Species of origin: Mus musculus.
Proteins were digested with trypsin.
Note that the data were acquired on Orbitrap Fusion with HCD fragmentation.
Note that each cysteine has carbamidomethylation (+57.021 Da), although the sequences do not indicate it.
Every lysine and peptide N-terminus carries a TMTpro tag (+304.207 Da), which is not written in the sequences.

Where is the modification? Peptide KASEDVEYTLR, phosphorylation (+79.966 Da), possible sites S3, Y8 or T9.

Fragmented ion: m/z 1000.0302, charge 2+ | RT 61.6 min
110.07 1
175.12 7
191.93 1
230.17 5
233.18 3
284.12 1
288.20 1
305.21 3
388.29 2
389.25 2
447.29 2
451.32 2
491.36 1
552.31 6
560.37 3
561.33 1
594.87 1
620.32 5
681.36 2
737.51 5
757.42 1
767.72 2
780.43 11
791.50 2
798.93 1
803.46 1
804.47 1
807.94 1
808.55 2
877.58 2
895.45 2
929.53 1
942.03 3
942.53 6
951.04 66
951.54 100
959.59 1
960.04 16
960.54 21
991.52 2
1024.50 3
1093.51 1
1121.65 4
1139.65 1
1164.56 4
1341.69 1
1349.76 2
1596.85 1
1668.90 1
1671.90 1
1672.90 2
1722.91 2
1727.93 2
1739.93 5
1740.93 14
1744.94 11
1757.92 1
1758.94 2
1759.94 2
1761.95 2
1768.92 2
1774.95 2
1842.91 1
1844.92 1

What is seen for y4 at 552.31, y6 at 780.43 and y8 at 1024.50 fits S3 and does not fit Y8. The ion evidence from y4 at 552.31, y6 at 780.43 and y8 at 1024.50 matches a modified S3 and not a modification on T9. With the modification at S3, the peptide reads KAS(+79.97)EDVEYTLR.

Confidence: 99%
Assigned peaks: y1 (175.12) | y2 (288.20) | y3 (389.25) | y4 (552.31) | y5 (681.36) | y6 (780.43) | y7 (895.45) | y8 (1024.50) | b1 (737.51) | b2 (808.55) | y9-H3PO4 (1093.51) | y10-H3PO4 (1164.56) | b3-H3PO4 (877.58) | b5-H3PO4 (1121.65) | b5-H3PO4++ (561.33) | b7-H3PO4 (1349.76) | p-H3PO4++ (951.04) | p-NH3++ (991.52) | cleaved tag (305.21) | p-H3PO4++ M+1 (951.54)